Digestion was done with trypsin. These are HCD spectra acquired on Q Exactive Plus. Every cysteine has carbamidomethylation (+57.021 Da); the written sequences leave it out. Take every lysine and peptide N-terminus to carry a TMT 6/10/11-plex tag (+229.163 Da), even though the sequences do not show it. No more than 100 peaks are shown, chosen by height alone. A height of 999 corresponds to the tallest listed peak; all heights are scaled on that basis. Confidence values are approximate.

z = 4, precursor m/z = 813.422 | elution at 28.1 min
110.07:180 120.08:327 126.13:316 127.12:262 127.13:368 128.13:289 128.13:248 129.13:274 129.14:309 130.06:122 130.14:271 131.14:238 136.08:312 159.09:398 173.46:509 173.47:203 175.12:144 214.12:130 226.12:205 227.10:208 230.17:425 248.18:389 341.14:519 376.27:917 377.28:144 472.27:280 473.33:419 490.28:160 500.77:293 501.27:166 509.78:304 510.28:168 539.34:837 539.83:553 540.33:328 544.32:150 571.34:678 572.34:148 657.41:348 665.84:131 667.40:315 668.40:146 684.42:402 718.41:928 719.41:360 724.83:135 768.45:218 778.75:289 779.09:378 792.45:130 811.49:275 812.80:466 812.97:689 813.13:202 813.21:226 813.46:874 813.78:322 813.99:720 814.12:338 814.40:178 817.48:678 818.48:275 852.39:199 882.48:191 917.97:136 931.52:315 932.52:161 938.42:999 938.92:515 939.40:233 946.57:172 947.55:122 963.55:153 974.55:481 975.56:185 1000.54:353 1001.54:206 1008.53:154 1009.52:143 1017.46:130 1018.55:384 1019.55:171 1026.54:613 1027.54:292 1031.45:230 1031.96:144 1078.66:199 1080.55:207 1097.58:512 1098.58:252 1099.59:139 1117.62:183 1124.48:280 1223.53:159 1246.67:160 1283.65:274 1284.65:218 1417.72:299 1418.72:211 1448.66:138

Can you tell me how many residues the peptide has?
It contains 25 residues.

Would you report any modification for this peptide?
No, nothing to report.

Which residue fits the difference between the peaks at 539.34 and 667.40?
The two peaks differ by 128.06; this matches glutamine (Q), residue mass 128.06.

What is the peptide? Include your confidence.
NQVFVNSVEGNPENPLWAGSNTQYK, 90%

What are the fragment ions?
imm. F 120.08
tag reporter 126.13
tag reporter 127.12
tag reporter 127.13
tag reporter 128.13
tag reporter 128.13
tag reporter 129.13
tag reporter 129.14
tag reporter 130.14
tag reporter 131.14
imm. Y 136.08
imm. W 159.09
internal VN 214.12
internal PE 227.10
whole tag 230.17
internal NPE 341.14
y(1) 376.27
y(1) M+1 377.28
b(2) 472.27
y(2) 539.34
b(3) 571.34
b(3) M+1 572.34
y(3) 667.40
y(3) M+1 668.40
b(4) 718.41
b(4) M+1 719.41
y(4) 768.45
b(5) 817.48
b(5) M+1 818.48
y(5) 882.48
b(6) 931.52
b(6) M+1 932.52
b(7)-H2O 1000.54
b(7)-H2O M+1 1001.54
y(7)-H2O 1008.53
y(7)-NH3 1009.52
b(7) 1018.55
b(7) M+1 1019.55
y(7) 1026.54
y(7) M+1 1027.54
y(8)-NH3 1080.55
y(8) 1097.58
y(8) M+1 1098.58
b(8) 1117.62
b(9) 1246.67
y(9) 1283.65
y(9) M+1 1284.65
b(11) 1417.72
b(11) M+1 1418.72